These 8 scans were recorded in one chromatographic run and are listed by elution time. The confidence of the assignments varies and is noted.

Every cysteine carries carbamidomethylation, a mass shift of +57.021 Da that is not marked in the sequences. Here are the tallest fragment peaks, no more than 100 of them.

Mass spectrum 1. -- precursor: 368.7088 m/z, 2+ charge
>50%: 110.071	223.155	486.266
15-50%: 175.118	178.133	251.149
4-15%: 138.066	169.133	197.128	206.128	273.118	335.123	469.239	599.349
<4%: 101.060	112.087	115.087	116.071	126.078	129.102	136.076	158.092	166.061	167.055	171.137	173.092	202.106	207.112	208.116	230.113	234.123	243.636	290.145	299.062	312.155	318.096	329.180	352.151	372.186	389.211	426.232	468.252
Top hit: HINAGPK (confidence 40%)
Fragment annotation: 110.071 immonium H, 129.102 y1-H2O, 223.155 a2, 243.636 y5^2, 251.149 b2, 469.239 y5-NH3, 486.266 y5, 599.349 y6

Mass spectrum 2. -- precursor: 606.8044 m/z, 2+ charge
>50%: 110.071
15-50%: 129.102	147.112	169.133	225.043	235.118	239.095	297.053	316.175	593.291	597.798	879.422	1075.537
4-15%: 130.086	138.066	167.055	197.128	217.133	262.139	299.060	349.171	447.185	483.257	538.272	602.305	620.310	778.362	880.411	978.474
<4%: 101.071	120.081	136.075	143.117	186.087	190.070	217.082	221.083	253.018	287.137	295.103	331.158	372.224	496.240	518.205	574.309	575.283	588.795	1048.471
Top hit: HPVTGQPFSDK (confidence 99%)
Fragment annotation: 101.071 immonium Q, 110.071 immonium H, 120.081 immonium F, 129.102 y1-H2O, 130.086 y1-NH3, 147.112 y1, 169.133 int(PV-CO), 186.087 int(GQ), 197.128 int(PV), 235.118 b2, 262.139 y2, 287.137 int(TGQ), 316.175 b3-H2O, 331.158 y3-H2O, 349.171 y3, 447.185 int(PFSD), 483.257 int(PVTGQ), 496.240 y4, 538.272 y10^2, 575.283 y5-H2O, 593.291 y5, 597.798 parent-H2O^2, 602.305 b6-H2O, 620.310 b6, 879.422 y8, 1075.537 y10

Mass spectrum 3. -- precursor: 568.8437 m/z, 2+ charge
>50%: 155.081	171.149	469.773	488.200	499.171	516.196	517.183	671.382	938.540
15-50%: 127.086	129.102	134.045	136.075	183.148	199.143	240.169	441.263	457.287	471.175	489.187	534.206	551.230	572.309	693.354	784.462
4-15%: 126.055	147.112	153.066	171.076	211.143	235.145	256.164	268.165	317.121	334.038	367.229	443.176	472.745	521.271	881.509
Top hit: VVGPIVDRPGK (confidence 99%)
Fragment annotation: 129.102 y1-H2O, 147.112 y1, 171.149 a2, 199.143 b2, 256.164 b3, 268.165 int(GPI), 441.263 y8^2, 457.287 y4, 469.773 y9^2, 572.309 y5, 671.382 y6, 784.462 y7, 881.509 y8, 938.540 y9

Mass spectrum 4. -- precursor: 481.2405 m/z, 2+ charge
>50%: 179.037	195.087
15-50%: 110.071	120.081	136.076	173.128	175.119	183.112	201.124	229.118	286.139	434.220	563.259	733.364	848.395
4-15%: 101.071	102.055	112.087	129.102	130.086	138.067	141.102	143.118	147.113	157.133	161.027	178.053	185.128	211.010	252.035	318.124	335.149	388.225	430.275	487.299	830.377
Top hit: LDGLEVCR (confidence 99%)
Fragment annotation: 102.055 immonium E, 112.087 immonium R-NH3, 175.119 y1, 201.124 a2, 229.118 b2, 286.139 b3, 318.124 y2-NH3, 335.149 y2, 434.220 y3, 563.259 y4, 733.364 y6, 830.377 y7-H2O, 848.395 y7

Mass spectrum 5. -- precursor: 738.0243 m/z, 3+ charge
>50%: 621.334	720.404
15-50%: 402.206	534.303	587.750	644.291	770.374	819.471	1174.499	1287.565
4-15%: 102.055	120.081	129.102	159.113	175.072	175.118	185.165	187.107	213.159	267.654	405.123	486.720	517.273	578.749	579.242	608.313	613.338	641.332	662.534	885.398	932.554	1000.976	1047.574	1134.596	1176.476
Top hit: (ac)-SRGM(ox)SGLEDSSDLVVSPYVR (confidence 90%)
Fragment annotation: 102.055 a1, 159.113 int(VS-CO), 175.072 int(SS), 175.118 y1, 185.165 int(LV-CO), 187.107 int(VS), 213.159 int(LV), 267.654 y4^2, 405.123 int(DSSD), 517.273 y4-NH3, 534.303 y4, 621.334 y5, 720.404 y6, 819.471 y7, 932.554 y8, 1047.574 y9

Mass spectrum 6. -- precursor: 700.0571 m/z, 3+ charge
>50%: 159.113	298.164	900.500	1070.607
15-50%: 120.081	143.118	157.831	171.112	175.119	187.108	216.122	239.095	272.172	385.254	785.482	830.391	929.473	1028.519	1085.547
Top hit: SVVTGRDDVVGIDSSIILPR (confidence 99%)
Fragment annotation: 143.118 int(GI-CO), 159.113 a2, 171.112 int(GI), 175.119 y1, 187.108 b2, 272.172 y2, 385.254 y3, 785.482 y7, 830.391 b8, 900.500 y8, 929.473 b9, 1028.519 b10, 1070.607 y10, 1085.547 b11

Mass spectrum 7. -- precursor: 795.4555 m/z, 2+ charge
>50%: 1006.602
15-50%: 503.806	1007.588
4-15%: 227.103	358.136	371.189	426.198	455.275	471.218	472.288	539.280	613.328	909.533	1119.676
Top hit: GANDLLPPGGLIPLSR (confidence 90%)
Fragment annotation: 358.136 b4, 455.275 y9^2, 471.218 b5, 472.288 y4, 503.806 y10^2, 1006.602 y10, 1119.676 y11

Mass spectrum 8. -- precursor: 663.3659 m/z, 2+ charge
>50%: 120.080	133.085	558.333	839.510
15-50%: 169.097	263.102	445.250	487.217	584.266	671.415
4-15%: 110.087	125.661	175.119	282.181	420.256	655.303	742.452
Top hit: (pyro)-QLFDPALLAQAR (confidence 99%)
Fragment annotation: 120.080 immonium F, 169.097 int(PA), 175.119 y1, 263.102 int(FD), 282.181 int(PAL), 420.256 y8^2, 445.250 y4, 487.217 b4, 558.333 y5, 584.266 b5, 655.303 b6, 671.415 y6, 742.452 y7, 839.510 y8

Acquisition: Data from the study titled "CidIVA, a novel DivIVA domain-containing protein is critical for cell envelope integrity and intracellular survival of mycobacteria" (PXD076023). FLAG immunoprecipitation from cell lysates; reduction with TCEP, alkylation with iodoacetamide, trypsin digestion 16 h at 37 °C, C18 cleanup; LC-MS/MS on Orbitrap, Proteome Discoverer results. Conditions of this sample: organism: Mycobacterium smegmatis; material: cell lysate immunoprecipitate; treatment: anti-FLAG pull-down; time: 12 h growth. Protease used: trypsin. Tandem mass spectra were obtained on orbitrap by means of HCD fragmentation.